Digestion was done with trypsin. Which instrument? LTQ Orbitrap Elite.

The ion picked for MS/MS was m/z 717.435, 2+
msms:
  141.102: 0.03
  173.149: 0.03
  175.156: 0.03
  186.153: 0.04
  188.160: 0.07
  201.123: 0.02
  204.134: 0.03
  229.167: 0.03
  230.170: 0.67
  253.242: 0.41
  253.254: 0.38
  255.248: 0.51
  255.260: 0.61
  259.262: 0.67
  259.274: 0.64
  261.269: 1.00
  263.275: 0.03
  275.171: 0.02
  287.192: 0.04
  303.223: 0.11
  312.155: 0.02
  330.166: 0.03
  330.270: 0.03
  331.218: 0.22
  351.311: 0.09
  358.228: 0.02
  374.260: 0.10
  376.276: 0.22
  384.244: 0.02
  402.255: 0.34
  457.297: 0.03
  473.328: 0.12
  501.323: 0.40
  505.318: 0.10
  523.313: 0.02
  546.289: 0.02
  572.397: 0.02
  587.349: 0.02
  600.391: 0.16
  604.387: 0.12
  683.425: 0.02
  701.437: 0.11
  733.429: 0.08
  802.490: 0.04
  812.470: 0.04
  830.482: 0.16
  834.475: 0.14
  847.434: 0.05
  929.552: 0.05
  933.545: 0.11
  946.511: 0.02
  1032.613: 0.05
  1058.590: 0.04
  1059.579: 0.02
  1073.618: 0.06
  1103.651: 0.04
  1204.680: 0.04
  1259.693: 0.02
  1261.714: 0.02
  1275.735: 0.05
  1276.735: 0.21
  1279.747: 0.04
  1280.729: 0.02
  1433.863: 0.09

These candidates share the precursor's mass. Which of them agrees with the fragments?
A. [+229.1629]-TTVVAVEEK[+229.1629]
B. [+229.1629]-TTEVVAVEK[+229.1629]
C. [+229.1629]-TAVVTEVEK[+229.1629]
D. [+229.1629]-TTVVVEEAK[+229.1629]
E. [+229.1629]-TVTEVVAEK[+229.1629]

C. Per candidate, the matched b and y ions number 8 for A, 8 for B, 16 for C, 4 for D and 6 for E.

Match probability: 99%
Peaks accounted for:
* 376.276 = y(1)+
* 505.318 = y(2)+
* 604.387 = y(3)+
* 733.429 = y(4)+
* 834.475 = y(5)+
* 933.545 = y(6)+
* 1032.613 = y(7)+
* 1103.651 = y(8)+
* 331.218 = b(1)+
* 402.255 = b(2)+
* 501.323 = b(3)+
* 600.391 = b(4)+
* 701.437 = b(5)+
* 830.482 = b(6)+
* 929.552 = b(7)+
* 1058.590 = b(8)+
* 384.244 = b(2)-H2O+
* 683.425 = b(5)-H2O+
* 812.470 = b(6)-H2O+
* 303.223 = a(1)+
* 374.260 = a(2)+
* 473.328 = a(3)+
* 572.397 = a(4)+
* 802.490 = a(6)+
* 1433.863 = parent+
* 312.155 = VTE-H2O internal
* 330.166 = VTE internal
* 230.170 = cleaved tag